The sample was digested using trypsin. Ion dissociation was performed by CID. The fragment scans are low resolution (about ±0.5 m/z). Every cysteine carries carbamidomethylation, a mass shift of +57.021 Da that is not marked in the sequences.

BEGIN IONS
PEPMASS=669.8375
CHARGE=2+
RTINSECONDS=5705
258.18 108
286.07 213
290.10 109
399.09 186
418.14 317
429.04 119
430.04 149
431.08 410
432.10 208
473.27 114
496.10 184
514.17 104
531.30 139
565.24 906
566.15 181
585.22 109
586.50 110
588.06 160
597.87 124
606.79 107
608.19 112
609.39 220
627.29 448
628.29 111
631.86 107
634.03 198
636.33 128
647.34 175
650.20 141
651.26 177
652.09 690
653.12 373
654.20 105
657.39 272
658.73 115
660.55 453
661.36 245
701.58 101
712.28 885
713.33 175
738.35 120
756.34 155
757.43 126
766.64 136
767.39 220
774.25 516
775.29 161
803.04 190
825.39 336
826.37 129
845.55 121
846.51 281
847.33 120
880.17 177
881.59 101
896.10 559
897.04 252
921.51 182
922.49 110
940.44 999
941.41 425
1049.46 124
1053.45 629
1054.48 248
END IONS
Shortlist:
* N[Deamidated]GIIDLFFQDR 98%
Chemical formula: C61H91N15O19; Calculated monoisotopic mass: 1337.6616 Da; Precursor error: -0.8 ppm; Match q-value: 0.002; Neutral mass: 1337.660 Da
Annotation:
258.18	a3
286.07	b3
290.10	y2
399.09	b4
418.14	y3
496.10	b5-H2O
514.17	b5
565.24	y4
566.15	y4 isotope
627.29	b6
628.29	b6 isotope
660.55	p-H2O^2
712.28	y5
713.33	y5 isotope
756.34	b7-H2O
774.25	b7
775.29	b7 isotope
825.39	y6
826.37	y6 isotope
921.51	b8
922.49	b8 isotope
940.44	y7
941.41	y7 isotope
1049.46	b9
1053.45	y8
1054.48	y8 isotope